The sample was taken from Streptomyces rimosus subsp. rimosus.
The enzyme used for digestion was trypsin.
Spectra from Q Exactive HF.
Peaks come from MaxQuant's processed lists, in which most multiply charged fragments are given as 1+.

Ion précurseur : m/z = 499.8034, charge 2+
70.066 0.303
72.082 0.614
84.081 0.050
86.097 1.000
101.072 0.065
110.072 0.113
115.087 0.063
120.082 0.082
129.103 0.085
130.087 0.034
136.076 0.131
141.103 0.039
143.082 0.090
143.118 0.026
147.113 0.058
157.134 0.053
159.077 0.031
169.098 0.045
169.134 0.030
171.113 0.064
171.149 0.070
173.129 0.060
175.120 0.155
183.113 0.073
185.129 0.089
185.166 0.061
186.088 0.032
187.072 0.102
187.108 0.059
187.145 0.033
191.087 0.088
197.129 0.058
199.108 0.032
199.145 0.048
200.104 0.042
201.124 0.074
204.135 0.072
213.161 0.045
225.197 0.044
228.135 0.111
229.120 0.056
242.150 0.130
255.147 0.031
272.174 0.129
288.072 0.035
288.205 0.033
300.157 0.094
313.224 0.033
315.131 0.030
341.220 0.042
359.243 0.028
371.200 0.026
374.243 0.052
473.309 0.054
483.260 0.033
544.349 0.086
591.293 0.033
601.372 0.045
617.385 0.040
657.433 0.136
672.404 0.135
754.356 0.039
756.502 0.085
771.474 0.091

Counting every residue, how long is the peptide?
Length: 10 residues.

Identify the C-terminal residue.
Arginine (R)

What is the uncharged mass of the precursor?
Evaluating 2 × (m/z − 1.00728) gives 997.592 Da.

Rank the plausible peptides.
GAVVALEALR (confidence 0.95)

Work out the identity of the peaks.
72.082 [immonium V] | 86.097 [immonium L/I] | 101.072 [a2] | 175.120 [y1] | 228.135 [b3] | 288.205 [y2] | 341.220 [AVVA internal] | 359.243 [y3] | 601.372 [y5] | 672.404 [y6] | 771.474 [y7]

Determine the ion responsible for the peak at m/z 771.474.
Ion y7 is the peak at m/z 771.474: the last 7 residues (VALEALR), charge 1+.

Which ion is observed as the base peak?
That's immonium L/I at m/z 86.097, in other words the immonium ion of leucine or isoleucine.